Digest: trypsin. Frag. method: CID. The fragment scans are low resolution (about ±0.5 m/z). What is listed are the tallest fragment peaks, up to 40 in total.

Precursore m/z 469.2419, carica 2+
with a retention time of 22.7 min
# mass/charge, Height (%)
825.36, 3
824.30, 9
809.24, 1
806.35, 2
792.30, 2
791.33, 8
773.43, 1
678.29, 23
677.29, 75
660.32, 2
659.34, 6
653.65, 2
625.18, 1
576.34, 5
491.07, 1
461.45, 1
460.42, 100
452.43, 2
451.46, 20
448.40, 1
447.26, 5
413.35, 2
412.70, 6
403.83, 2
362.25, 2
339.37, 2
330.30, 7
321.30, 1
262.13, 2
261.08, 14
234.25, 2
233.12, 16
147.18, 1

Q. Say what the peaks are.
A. 447.26 = y3, 576.34 = y4, 677.29 = y5, 824.30 = y6, 412.70 = y6(2+), 261.08 = b2, 362.25 = b3, 791.33 = b6, 659.34 = y5-H2O, 330.30 = y5-H2O(2+), 233.12 = a2, 460.42 = precursor-H2O(2+), 448.40 = y3 13C, 678.29 = y5 13C, 792.30 = b6 13C, 825.36 = y6 13C

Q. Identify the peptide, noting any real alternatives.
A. IFTEYHK
Conf.: 99%

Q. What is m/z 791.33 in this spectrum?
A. The annotation at m/z 791.33 is b6, which stands for the first 6 residues (IFTEYH), charge 1+.

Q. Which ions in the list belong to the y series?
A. y3, y4, y5 and y6.

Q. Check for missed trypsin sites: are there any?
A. None present.